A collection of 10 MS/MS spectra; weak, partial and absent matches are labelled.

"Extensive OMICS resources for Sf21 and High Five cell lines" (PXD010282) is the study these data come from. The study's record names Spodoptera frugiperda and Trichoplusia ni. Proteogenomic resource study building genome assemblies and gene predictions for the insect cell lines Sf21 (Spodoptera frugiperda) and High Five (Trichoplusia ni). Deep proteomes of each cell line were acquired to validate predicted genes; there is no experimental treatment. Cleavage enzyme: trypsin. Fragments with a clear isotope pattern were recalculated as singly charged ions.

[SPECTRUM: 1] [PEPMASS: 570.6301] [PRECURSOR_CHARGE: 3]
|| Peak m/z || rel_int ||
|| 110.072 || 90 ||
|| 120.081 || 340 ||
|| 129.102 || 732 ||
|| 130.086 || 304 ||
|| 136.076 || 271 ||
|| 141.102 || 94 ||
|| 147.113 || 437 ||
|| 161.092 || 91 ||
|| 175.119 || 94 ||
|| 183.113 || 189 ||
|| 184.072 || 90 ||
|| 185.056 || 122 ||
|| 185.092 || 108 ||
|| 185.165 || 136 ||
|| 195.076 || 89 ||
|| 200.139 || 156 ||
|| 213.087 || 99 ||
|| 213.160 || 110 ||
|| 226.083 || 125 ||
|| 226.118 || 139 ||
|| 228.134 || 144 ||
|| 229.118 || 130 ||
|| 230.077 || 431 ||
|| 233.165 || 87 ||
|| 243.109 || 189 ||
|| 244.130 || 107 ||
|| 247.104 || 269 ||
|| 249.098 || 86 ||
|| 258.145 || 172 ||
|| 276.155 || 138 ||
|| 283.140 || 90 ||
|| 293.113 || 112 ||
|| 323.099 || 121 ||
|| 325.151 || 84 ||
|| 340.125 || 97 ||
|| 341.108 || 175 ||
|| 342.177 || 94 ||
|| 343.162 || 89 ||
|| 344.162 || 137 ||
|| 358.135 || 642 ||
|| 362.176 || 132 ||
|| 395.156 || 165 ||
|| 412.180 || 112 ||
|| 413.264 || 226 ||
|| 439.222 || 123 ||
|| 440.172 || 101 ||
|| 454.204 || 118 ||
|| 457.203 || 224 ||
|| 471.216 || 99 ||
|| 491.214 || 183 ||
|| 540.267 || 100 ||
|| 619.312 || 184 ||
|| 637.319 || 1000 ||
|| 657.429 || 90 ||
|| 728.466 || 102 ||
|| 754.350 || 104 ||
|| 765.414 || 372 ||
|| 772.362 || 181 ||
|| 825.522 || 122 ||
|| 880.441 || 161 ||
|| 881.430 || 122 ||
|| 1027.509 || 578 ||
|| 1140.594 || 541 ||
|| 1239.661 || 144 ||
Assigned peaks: 147.113 y1+ | 276.155 y2+ | 439.222 y3+ | 540.267 y4+ | 637.319 y5+ | 765.414 y6+ | 880.441 y7+ | 1027.509 y8+ | 1140.594 y9+ | 1239.661 y10+ | 229.118 b2+ | 343.162 b3+ | 471.216 b4+ | 129.102 y1-H2O+ | 130.086 y1-NH3+ | 258.145 y2-H2O+ | 619.312 y5-H2O+ | 325.151 b3-H2O+ | 185.165 internal VL-CO | 200.139 internal QV-CO | 213.160 internal VL | 228.134 internal QV | 230.077 internal N(+0.98)N | 243.109 internal NQ | 244.130 internal DK | 293.113 internal YE | 342.177 internal NQV | 358.135 internal N(+0.98)NQ | 457.203 internal N(+0.98)NQV | 491.214 internal PTYE | 120.081 immonium F | 136.076 immonium Y
Peptide matches:
  LN(+0.98)NQVLFDKPTYEK (65%)
  LNN(+0.98)QVLFDKPTYEK (30%)
Same sequence; the site is what is uncertain.

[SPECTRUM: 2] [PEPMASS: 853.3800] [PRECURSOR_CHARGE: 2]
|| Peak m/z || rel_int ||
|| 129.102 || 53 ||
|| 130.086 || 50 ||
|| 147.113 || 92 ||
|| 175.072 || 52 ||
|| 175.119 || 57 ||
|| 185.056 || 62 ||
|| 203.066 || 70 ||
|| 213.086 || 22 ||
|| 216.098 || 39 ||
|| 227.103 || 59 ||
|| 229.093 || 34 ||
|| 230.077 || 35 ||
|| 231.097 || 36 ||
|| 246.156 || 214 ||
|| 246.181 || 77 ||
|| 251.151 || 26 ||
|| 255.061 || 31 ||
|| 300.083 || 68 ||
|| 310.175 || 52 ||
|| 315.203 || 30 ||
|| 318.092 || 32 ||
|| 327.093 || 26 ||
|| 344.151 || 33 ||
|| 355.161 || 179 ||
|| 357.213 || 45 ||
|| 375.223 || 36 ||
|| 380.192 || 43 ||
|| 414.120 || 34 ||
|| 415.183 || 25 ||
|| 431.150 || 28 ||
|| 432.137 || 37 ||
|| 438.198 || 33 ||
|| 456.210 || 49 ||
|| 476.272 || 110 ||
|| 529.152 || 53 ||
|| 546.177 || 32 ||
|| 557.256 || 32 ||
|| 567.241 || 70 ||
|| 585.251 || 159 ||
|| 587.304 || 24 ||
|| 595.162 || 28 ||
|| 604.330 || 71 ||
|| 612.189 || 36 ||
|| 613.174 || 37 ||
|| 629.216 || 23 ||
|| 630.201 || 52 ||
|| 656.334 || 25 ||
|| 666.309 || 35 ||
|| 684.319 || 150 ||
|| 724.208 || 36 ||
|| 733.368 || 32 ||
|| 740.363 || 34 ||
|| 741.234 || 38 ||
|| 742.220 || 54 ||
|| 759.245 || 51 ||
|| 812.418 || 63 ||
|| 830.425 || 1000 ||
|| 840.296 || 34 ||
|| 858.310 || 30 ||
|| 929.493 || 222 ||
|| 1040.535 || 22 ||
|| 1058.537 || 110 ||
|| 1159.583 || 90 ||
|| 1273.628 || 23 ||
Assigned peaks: 147.113 y1+ | 246.181 y2+ | 375.223 y3+ | 476.272 y4+ | 604.330 y5+ | 733.368 y6+ | 830.425 y7+ | 929.493 y8+ | 1058.537 y9+ | 1159.583 y10+ | 1273.628 y11+ | 203.066 b2+ | 318.092 b3+ | 432.137 b4+ | 546.177 b5+ | 129.102 y1-H2O+ | 130.086 y1-NH3+ | 357.213 y3-H2O+ | 587.304 y5-NH3+ | 812.418 y7-H2O+ | 185.056 b2-H2O+ | 300.083 b3-H2O+ | 529.152 b5-NH3+ | 629.216 b6-H2O+ | 630.201 b6-NH3+ | 759.245 b7-NH3+ | 858.310 b8-NH3+ | 175.072 a2+ | 213.086 internal TE-H2O | 216.098 internal NT | 227.103 internal PE | 229.093 internal NN | 230.077 internal DN | 231.097 internal TE | 355.161 internal PEQ | 431.150 internal SDNN | 456.210 internal PEQT | 585.251 internal PEQTE | 684.319 internal PEQTEV
Peptide matches:
  DSDNNTEVPEQTEVK picked at isotope +1 (99%)
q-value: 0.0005 | Order taken from the database: D1-S2

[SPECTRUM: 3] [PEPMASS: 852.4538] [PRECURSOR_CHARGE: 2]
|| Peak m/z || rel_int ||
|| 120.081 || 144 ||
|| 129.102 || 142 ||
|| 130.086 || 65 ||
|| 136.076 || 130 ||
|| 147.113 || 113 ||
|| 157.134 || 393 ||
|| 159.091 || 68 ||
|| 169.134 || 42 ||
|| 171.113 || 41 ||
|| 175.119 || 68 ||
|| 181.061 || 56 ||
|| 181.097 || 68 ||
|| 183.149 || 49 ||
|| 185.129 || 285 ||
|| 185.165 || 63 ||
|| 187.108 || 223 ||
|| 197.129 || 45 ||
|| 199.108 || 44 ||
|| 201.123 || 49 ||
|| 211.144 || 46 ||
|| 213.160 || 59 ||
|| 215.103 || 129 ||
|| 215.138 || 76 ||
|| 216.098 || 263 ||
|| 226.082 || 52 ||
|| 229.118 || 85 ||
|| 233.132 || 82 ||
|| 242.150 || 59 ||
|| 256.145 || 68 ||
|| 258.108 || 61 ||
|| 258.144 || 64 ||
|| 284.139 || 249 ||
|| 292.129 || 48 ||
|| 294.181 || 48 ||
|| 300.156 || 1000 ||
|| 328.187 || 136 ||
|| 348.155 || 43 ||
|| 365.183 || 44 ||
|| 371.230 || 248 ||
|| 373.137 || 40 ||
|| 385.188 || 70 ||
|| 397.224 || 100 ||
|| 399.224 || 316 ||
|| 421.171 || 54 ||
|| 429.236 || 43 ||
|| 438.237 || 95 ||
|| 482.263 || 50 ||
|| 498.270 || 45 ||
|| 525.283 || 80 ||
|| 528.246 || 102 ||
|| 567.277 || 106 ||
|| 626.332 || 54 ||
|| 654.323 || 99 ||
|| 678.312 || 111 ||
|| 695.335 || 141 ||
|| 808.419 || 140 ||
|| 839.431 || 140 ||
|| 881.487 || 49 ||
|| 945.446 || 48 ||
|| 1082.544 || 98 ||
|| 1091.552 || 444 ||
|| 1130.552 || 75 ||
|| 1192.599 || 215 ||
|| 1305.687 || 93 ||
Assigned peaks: 147.113 y1+ | 438.237 y3+ | 567.277 y4+ | 695.335 y5+ | 808.419 y6+ | 1091.552 y8+ | 1192.599 y9+ | 1305.687 y10+ | 185.129 b2+ | 300.156 b3+ | 399.224 b4+ | 129.102 y1-H2O+ | 130.086 y1-NH3+ | 258.144 y2-NH3+ | 678.312 y5-NH3+ | 157.134 a2+ | 371.230 a4+ | 171.113 internal TP-CO | 181.097 internal TP-H2O | 185.165 internal VI-CO | 187.108 internal DV-CO | 197.129 internal IT-H2O | 199.108 internal TP | 201.123 internal ID-CO | 213.160 internal VI | 215.103 internal DV | 215.138 internal IT | 229.118 internal ID | 242.150 internal IQ | 256.145 internal PW-CO | 258.108 internal QE | 284.139 internal PW | 292.129 internal YQ | 328.187 internal IDV | 385.188 internal TPW | 397.224 internal PWI | 421.171 internal QEY | 429.236 internal DVIT | 498.270 internal ITPW | 525.283 internal PWIQ | 654.323 internal PWIQE | 136.076 immonium Y | 159.091 immonium W
Peptide matches:
  AIDVITPWIQEYQK (99%)
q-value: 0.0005 | Order taken from the database: A1-I2, P7-W8, Y12-Q13

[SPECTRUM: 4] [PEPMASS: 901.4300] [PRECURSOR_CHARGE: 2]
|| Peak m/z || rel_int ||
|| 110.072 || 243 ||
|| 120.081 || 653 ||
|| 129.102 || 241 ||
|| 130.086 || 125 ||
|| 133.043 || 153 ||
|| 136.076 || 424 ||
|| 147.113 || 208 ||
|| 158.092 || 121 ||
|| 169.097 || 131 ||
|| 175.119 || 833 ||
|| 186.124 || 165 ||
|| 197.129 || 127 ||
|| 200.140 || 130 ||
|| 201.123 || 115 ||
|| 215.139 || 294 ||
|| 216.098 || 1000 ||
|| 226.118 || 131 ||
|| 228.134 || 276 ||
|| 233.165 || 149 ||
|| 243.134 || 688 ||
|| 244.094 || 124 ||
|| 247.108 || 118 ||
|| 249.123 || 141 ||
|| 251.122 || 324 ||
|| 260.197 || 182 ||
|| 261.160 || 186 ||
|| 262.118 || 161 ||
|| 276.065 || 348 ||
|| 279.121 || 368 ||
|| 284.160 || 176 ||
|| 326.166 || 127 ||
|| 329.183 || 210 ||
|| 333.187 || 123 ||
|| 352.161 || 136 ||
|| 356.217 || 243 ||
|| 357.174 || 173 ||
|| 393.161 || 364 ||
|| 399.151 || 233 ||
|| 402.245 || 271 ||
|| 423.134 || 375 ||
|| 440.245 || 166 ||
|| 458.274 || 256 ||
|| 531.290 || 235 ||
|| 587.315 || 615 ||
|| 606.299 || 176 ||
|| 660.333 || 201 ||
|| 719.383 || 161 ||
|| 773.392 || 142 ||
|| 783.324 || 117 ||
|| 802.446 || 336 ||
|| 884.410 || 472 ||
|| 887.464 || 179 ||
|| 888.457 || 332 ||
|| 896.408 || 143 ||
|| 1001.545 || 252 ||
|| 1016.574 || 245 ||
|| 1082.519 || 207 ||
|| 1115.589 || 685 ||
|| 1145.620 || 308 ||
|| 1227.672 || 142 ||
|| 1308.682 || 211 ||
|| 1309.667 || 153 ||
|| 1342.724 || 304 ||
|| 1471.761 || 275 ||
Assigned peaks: 175.119 y1+ | 402.245 y3+ | 531.290 y4+ | 802.446 y7+ | 1016.574 y9+ | 1145.620 y10+ | 1308.682 y11+ | 276.065 b2+ | 423.134 b3+ | 158.092 y1-NH3+ | 133.043 a1+ | 120.081 immonium F | 136.076 immonium Y
Peptide matches:
  C(+57.02)DFAYETLGTIEVQR (90%)
Order taken from the database: C1-D2, T7-L8, G9-I11, V13-Q14

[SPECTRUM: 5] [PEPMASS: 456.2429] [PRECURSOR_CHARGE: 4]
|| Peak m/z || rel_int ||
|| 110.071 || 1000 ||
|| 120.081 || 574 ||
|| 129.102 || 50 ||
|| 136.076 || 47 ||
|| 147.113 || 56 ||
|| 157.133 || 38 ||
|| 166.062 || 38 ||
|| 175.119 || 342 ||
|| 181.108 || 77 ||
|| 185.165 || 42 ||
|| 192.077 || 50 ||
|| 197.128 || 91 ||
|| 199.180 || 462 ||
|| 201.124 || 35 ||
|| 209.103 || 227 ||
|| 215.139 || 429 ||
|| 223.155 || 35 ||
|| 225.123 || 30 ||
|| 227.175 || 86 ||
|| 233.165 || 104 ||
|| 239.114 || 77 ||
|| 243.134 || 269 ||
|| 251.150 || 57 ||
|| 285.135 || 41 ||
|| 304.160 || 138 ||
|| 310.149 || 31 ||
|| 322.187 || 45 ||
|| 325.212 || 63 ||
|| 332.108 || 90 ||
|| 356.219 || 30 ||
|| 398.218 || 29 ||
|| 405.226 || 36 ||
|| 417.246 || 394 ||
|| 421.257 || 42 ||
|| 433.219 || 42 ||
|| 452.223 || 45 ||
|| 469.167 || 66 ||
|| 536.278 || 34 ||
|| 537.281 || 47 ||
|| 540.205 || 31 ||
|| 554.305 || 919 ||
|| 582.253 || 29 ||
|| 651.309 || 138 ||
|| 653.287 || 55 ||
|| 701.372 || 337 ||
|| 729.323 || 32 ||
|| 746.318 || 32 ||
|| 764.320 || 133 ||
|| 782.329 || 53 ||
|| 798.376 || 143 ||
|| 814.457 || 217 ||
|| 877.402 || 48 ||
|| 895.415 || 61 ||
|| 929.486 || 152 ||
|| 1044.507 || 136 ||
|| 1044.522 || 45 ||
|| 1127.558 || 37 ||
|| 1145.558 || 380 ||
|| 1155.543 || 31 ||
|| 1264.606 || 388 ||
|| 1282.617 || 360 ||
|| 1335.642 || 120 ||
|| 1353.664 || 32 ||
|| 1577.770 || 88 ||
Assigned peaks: 175.119 y1+ | 304.160 y2+ | 417.246 y3+ | 554.305 y4+ | 701.372 y5+ | 814.457 y6+ | 929.486 y7+ | 1044.507 y8+ | 1145.558 y9+ | 1282.617 y10+ | 1353.664 y11+ | 227.175 b2+ | 356.219 b3+ | 537.281 y4-NH3+ | 1264.606 y10-H2O+ | 1335.642 y11-H2O+ | 1577.770 y13-H2O+ | 199.180 a2+ | 181.108 internal AH-CO | 209.103 internal AH | 215.139 internal LE-CO | 223.155 internal HL-CO | 225.123 internal LE-H2O | 239.114 internal HT | 243.134 internal LE | 251.150 internal HL | 285.135 internal FH | 310.149 internal AHT | 322.187 internal LAH | 332.108 internal TDD | 398.218 internal LFH | 469.167 internal HTDD | 110.071 immonium H | 120.081 immonium F
Peptide matches:
  LLELAHTDDLFHLER (75%)
  another sequence or form (25%)

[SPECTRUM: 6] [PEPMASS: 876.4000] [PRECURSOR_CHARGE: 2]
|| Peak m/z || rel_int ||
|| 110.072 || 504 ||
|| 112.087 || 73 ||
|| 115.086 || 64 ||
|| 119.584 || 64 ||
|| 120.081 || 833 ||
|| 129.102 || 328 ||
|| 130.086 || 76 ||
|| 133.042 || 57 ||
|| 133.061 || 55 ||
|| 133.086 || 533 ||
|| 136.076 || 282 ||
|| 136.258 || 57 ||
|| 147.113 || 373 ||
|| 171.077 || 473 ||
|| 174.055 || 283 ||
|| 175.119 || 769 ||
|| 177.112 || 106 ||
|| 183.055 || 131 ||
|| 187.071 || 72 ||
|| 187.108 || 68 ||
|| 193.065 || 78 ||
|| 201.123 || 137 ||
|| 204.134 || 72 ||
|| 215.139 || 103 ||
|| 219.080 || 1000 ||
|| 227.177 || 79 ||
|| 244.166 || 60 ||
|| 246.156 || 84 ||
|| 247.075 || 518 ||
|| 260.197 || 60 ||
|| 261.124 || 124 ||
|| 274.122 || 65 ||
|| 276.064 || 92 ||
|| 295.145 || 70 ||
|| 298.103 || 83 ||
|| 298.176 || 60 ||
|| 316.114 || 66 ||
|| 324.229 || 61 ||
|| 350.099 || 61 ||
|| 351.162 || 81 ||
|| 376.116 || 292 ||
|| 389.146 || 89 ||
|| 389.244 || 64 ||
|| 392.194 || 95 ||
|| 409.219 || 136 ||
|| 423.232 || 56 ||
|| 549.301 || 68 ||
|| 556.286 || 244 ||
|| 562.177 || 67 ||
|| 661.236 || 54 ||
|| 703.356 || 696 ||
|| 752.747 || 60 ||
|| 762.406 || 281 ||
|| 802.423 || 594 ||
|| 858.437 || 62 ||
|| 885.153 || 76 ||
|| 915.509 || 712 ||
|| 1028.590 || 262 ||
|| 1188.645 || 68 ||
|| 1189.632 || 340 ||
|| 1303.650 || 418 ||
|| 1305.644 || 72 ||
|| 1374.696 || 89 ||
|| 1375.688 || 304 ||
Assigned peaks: 175.119 y1+ | 246.156 y2+ | 409.219 y3+ | 556.286 y4+ | 703.356 y5+ | 802.423 y6+ | 915.509 y7+ | 1028.590 y8+ | 1303.650 y10+ | 1374.696 y11+ | 247.075 b2+ | 376.116 b3+ | 562.177 b5+ | 392.194 y3-NH3+ | 219.080 a2+ | 187.071 internal AD | 227.177 internal LL | 274.122 internal C(+57.02)L | 276.064 internal DC(+57.02) | 295.145 internal FF | 298.103 internal EAD-H2O | 316.114 internal EAD | 389.146 internal DC(+57.02)L | 112.087 immonium R-NH3 | 120.081 immonium F | 133.042 immonium C(cam) | 136.076 immonium Y | 1375.688 y11+ M+1
Peptide matches:
  DMEADC(+57.02)LLVFFYAR picked at isotope +2 (45%)
  DMEADC(+57.02)ILVFFYAR picked at isotope +2 (45%)
Mass alone cannot separate the I and L versions.

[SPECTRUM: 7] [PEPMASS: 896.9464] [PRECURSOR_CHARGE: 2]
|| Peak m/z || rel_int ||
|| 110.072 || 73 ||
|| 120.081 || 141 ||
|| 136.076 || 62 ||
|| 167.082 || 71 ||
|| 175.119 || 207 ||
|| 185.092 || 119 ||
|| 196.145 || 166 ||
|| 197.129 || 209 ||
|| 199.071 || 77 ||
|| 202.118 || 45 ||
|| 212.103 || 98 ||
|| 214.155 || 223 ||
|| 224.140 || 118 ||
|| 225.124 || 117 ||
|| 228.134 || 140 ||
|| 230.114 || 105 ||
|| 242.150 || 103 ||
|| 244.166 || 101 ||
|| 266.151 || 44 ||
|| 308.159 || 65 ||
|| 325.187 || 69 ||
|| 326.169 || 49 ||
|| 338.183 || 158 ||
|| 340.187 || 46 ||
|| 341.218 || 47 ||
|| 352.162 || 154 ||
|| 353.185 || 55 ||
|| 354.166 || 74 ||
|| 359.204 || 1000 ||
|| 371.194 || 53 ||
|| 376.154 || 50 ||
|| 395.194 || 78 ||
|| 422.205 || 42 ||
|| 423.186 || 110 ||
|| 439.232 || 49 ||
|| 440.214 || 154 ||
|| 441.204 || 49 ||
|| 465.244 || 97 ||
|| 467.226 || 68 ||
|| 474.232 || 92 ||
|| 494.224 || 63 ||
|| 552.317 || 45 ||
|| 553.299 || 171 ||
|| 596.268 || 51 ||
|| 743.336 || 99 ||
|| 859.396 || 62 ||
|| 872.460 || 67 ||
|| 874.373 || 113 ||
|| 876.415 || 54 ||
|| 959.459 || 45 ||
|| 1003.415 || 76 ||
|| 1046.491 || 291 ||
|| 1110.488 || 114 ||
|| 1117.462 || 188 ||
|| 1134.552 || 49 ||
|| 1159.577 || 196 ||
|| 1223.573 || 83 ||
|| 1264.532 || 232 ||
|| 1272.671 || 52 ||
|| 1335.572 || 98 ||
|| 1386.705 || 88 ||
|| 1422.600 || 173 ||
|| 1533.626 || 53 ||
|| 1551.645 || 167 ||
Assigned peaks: 175.119 y1+ | 359.204 y3+ | 474.232 y4+ | 876.415 y7+ | 1110.488 y9+ | 1223.573 y10+ | 230.114 b2+ | 859.396 y7-NH3+ | 959.459 y8-CH4SO+ | 1046.491 y9-CH4SO+ | 1159.577 y10-CH4SO+ | 1386.705 y12-CH4SO+ | 212.103 b2-H2O+ | 325.187 b3-H2O+ | 326.169 b3-NH3+ | 439.232 b4-H2O+ | 440.214 b4-NH3+ | 552.317 b5-H2O+ | 553.299 b5-NH3+ | 202.118 a2+ | 341.218 internal LNL
Peptide matches:
  QTLNLLSM(+15.99)W(+31.99)AIDPSR (85%)
  another sequence or form (15%)
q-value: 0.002 | Order taken from the database: Q1-T2, L3-L5, S7-M8, W9-I11, P13-S14

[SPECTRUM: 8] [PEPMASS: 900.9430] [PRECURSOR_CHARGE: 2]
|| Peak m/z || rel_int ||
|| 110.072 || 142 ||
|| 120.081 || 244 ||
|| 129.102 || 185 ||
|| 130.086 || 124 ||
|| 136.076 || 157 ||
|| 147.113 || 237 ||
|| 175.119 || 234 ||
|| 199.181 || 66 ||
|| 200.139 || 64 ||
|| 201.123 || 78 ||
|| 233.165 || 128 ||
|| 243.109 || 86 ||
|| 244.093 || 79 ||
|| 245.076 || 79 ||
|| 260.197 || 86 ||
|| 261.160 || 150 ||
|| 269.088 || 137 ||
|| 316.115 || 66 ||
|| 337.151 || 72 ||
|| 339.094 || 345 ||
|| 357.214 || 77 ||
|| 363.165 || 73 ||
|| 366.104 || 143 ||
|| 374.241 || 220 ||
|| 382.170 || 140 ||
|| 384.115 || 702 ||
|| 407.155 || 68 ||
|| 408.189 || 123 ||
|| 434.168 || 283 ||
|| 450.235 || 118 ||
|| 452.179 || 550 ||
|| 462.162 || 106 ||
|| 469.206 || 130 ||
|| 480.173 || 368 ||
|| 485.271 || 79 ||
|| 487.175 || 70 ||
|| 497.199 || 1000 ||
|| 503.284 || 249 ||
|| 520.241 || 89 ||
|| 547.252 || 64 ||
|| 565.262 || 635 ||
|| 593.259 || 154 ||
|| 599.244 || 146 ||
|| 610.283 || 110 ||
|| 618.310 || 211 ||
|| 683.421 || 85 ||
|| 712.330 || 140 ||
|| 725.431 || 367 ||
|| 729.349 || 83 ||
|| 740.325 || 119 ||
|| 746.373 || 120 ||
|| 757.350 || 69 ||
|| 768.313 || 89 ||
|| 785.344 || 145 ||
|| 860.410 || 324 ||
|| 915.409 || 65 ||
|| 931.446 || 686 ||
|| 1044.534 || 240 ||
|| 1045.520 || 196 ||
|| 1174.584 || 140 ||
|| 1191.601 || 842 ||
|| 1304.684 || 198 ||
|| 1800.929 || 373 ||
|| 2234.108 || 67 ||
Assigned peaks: 147.113 y1+ | 260.197 y2+ | 374.241 y3+ | 503.284 y4+ | 618.310 y5+ | 746.373 y6+ | 860.410 y7+ | 931.446 y8+ | 1044.534 y9+ | 1191.601 y10+ | 1304.684 y11+ | 384.115 b4+ | 497.199 b5+ | 610.283 b6+ | 757.350 b7+ | 129.102 y1-H2O+ | 130.086 y1-NH3+ | 357.214 y3-NH3+ | 485.271 y4-H2O+ | 729.349 y6-NH3+ | 1174.584 y10-NH3+ | 366.104 b4-H2O+ | 480.173 b5-NH3+ | 593.259 b6-NH3+ | 740.325 b7-NH3+ | 469.206 a5+ | 233.165 internal IF-CO | 243.109 internal NQ | 244.093 internal QD | 245.076 internal DE | 261.160 internal IF | 487.175 internal NQDE | 120.081 immonium F
Peptide matches:
  D(-18.01)DGNLIFIANQDENIK (45%)
  DD(-18.01)GNLIFIANQDENIK (45%)
Same sequence; the site is what is uncertain.

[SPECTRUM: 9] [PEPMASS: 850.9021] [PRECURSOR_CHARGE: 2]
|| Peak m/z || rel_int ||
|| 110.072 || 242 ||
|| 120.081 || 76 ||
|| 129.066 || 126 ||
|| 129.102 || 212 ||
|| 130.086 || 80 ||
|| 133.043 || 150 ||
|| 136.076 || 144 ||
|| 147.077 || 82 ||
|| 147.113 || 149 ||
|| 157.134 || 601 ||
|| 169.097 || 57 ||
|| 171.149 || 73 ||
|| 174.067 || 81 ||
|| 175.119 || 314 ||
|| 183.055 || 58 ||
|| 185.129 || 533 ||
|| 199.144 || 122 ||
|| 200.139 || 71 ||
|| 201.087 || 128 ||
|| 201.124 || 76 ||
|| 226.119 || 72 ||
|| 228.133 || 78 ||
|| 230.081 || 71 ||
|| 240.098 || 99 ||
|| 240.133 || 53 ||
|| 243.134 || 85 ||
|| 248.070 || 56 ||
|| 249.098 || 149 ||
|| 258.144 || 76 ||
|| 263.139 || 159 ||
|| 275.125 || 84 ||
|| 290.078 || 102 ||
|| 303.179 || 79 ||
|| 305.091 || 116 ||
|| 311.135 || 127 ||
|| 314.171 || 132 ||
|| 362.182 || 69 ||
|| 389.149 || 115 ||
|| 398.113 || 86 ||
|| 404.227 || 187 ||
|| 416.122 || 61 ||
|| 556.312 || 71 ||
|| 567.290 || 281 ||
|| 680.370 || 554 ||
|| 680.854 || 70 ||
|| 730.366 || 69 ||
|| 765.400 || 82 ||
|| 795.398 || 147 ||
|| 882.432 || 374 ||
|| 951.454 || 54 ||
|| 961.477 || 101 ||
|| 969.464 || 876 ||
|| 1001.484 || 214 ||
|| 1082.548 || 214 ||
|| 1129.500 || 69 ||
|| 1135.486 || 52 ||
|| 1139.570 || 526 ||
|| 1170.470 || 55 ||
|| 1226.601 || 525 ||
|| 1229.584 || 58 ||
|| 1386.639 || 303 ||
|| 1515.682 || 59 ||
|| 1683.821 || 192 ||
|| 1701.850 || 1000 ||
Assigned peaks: 175.119 y1+ | 303.179 y2+ | 404.227 y3+ | 567.290 y4+ | 680.370 y5+ | 795.398 y6+ | 882.432 y7+ | 969.464 y8+ | 1082.548 y9+ | 1139.570 y10+ | 1226.601 y11+ | 1386.639 y12+ | 1515.682 y13+ | 185.129 b2+ | 314.171 b3+ | 951.454 y8-H2O+ | 157.134 a2+ | 201.124 internal LS | 240.133 internal SGL-H2O | 243.134 internal LE | 248.070 internal C(+57.02)S | 258.144 internal SGL | 290.078 internal EC(+57.02) | 305.091 internal C(+57.02)SG | 133.043 immonium C(cam) | 136.076 immonium Y
Peptide matches:
  ALEC(+57.02)SGLSSDIYTQR picked at isotope +1 (99%)
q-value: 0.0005 | Order taken from the database: A1-L2

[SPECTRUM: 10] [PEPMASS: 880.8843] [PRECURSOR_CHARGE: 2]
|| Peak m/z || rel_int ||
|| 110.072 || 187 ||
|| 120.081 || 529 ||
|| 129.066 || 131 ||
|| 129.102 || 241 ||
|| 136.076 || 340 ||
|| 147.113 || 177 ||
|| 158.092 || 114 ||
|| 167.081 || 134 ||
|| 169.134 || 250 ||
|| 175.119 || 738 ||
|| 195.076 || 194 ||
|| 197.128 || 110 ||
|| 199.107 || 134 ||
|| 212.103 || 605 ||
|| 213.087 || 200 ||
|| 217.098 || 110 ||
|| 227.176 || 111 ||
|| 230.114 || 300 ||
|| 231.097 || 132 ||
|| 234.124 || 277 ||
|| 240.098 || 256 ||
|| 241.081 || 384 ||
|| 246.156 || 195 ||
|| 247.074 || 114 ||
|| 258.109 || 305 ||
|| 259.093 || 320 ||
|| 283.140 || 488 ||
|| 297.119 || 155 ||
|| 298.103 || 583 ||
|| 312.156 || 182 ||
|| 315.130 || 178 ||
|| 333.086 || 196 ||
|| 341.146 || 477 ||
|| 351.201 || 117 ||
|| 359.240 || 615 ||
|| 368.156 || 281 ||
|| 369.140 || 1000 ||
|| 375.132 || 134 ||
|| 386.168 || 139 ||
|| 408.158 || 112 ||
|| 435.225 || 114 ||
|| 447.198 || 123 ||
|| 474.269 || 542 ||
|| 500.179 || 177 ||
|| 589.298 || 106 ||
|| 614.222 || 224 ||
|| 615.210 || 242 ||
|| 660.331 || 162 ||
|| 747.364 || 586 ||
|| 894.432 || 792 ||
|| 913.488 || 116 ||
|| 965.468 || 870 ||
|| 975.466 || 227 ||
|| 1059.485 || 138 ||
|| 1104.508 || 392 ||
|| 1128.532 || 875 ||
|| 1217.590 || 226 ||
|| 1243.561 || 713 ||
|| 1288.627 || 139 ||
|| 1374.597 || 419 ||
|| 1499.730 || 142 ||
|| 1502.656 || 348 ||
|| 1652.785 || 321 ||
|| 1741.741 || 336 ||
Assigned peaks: 175.119 y1+ | 246.156 y2+ | 359.240 y3+ | 474.269 y4+ | 589.298 y5+ | 660.331 y6+ | 747.364 y7+ | 894.432 y8+ | 965.468 y9+ | 1128.532 y10+ | 1243.561 y11+ | 1374.597 y12+ | 1502.656 y14+ | 258.109 b2+ | 315.130 b3+ | 386.168 b4+ | 158.092 y1-NH3+ | 240.098 b2-H2O+ | 241.081 b2-NH3+ | 297.119 b3-H2O+ | 298.103 b3-NH3+ | 368.156 b4-H2O+ | 369.140 b4-NH3+ | 500.179 b5-NH3+ | 614.222 b6-H2O+ | 615.210 b6-NH3+ | 230.114 a2+ | 129.066 internal GA | 247.074 internal MD | 375.132 internal GAMD | 120.081 immonium F | 136.076 immonium Y
Peptide matches:
  QEGAMDYAFSADDIAR picked at isotope +1 (99%)
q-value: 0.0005 | Order taken from the database: Q1-E2